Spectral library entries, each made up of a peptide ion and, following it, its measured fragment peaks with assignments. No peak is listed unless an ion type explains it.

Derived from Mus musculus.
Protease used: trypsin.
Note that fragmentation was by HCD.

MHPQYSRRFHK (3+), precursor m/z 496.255
(1104.566,4) y(8)-NH3; (976.514,8) y(7)-NH3; (813.447,3) y(6)-NH3; (678.357,5) y(10)^2
(609.828,100) y(9)^2; (601.315,24) y(9)-NH3^2; (600.822,10) y(9)-H2O^2; (561.301,4) y(8)^2
(552.789,3) y(8)-NH3^2; (284.172,3) y(2); (269.106,89) b(2); (266.161,4) y(2)-H2O
(241.112,34) a(2); (147.113,9) y(1); (130.086,8) y(1)-NH3; (129.102,64) y(1)-H2O
(110.072,92) H immonium; (104.053,12) M immonium; (101.108,3) K immonium
Assignment confidence: 99%